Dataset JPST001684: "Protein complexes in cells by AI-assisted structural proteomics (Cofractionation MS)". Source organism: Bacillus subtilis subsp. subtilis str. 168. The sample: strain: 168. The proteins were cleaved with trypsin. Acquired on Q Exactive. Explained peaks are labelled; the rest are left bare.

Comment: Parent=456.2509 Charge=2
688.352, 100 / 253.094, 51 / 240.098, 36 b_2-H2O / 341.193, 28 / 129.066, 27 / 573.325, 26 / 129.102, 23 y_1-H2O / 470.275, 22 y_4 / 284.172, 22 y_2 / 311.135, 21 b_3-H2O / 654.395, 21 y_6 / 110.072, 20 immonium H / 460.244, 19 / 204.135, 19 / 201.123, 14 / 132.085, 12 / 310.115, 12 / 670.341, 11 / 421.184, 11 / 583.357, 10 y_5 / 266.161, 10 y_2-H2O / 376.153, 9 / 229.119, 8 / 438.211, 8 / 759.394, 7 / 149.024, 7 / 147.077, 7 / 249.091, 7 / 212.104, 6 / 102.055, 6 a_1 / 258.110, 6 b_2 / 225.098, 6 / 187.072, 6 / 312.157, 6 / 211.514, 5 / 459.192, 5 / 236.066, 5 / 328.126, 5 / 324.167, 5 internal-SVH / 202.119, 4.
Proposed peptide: EQALSVHK (prob. 99%)
Modified residues: none; Monoisotopic mass: 910.4872 Da; Precursor mass error: +0.0 ppm; Bond coverage: 4 of 7; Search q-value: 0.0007; From protein: DEAD-box ATP-dependent RNA helicase CshB (cshB, P54475); Protein positions: 142-149; Precursor neutral mass: 910.487 Da